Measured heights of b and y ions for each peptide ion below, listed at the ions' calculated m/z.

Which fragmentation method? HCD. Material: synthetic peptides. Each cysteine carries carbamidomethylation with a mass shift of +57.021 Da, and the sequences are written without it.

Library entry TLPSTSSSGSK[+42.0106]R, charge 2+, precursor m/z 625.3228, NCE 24
215.139 50 b2
489.278 10 y4
518.257 999 y10(2+)
576.310 20 y5
663.342 20 y6
750.374 30 y7
851.422 30 y8
938.454 20 y9
1035.506 130 y10

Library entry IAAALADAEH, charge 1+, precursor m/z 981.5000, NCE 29
156.077 719 y1
185.128 150 b2
256.166 400 b3
285.119 280 y2
327.203 999 b4
356.156 659 y3
440.287 440 b5
471.183 839 y4
511.324 220 b6
542.221 849 y5
626.351 539 b7
655.305 430 y6
697.388 360 b8
726.342 300 y7
797.379 300 y8
826.430 350 b9
868.416 120 y9

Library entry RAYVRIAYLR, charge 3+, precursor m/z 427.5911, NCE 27
175.119 569 y1
228.146 70 b2
261.655 40 y4(2+)
288.203 130 y2
323.693 559 b5(2+)
380.235 40 b6(2+)
391.209 370 b3
415.753 110 b7(2+)
451.266 360 y3
490.277 200 b4
497.285 729 b8(2+)
522.303 759 y4
527.314 210 y8(2+)
553.827 929 b9(2+)
562.832 999 y9(2+)
635.388 549 y5